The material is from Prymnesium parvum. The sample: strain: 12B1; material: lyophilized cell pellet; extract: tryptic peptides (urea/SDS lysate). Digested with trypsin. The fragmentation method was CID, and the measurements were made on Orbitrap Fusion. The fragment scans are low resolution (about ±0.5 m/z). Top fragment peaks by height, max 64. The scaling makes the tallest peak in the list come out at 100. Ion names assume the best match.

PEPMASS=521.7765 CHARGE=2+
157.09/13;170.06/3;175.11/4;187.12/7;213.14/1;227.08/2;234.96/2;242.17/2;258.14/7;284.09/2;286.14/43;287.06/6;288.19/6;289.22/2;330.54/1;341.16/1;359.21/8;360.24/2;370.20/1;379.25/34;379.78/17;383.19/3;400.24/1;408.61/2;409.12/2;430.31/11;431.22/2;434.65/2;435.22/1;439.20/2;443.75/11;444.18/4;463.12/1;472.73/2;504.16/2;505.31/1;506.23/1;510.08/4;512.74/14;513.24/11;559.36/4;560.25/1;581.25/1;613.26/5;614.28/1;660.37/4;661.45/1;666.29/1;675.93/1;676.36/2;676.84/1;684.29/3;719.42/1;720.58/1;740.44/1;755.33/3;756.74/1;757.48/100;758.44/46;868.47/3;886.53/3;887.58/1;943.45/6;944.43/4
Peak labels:
175.11  y1 +R
288.19  y2 +L
359.21  y3 +A
430.31  y4 +A
559.36  y5 +E
660.37  y6 +T
757.48  y7 +P
379.25  y7^2+
886.53  y8 +E
443.75  y8^2+
943.45  y9 +G
157.09  b2 +VG
286.14  b3 +E
383.19  b4 +P
613.26  b6 +TE
684.29  b7 +A
755.33  b8 +A
258.14  a3
512.74  prec-H2O^2+
360.24  y3 isotope
431.22  y4 isotope
560.25  y5 isotope
614.28  b6 isotope
661.45  y6 isotope
758.44  y7 isotope
887.58  y8 isotope
944.43  y9 isotope
Call: VGEPTEAALR
Estimated confidence: firm
Bonds covered: 9 of 9 | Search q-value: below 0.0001 | Protein: P-type Ca(2+) transporter (AB1Y20_021595, A0AB34JMQ3) | Protein positions: 471-480 | Protein's organism: Prymnesium parvum | Precursor neutral mass: 1041.538 Da | Stretches of unproven order: none